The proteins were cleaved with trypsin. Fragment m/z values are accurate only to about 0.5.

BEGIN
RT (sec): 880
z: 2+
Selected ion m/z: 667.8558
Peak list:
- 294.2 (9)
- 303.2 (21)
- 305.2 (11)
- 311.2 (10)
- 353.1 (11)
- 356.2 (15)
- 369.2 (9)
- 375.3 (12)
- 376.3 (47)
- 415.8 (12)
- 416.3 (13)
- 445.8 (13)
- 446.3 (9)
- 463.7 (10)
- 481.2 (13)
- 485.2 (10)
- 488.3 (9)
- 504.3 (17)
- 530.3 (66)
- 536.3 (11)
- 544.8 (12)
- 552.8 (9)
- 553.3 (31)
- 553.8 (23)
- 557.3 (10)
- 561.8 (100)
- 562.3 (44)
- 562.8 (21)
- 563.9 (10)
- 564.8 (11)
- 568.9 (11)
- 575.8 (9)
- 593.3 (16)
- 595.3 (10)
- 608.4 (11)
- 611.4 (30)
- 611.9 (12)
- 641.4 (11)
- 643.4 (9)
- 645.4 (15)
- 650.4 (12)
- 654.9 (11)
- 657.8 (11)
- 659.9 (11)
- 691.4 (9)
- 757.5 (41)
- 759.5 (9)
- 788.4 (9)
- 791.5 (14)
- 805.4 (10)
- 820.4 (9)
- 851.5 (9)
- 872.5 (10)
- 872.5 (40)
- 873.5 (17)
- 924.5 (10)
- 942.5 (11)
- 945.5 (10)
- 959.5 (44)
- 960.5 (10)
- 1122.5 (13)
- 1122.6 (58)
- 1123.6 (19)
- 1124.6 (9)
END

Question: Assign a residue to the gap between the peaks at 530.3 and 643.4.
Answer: It works out to 113.1, which fits leucine or isoleucine (L/I) (residue mass 113.1).

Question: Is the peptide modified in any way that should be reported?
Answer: None.

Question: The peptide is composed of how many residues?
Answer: Residue count: 11.

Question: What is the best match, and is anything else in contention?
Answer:
* LVYSDNLNLQR - secure

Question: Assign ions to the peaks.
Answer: 561.8 -> y9^2; 530.3 -> y4; 1122.6 -> y9; 376.3 -> b3; 959.5 -> y8; 757.5 -> y6; 872.5 -> y7; 611.4 -> y10^2; 303.2 -> y2; 1123.6 -> y9 isotope; 873.5 -> y7 isotope; 416.3 -> y3; 942.5 -> y8-NH3; 805.4 -> b7; 960.5 -> y8 isotope; 643.4 -> y5; 788.4 -> b7-NH3

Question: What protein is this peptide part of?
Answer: Vacuolar protein 8 (VAC8, P39968), residues 55 to 65.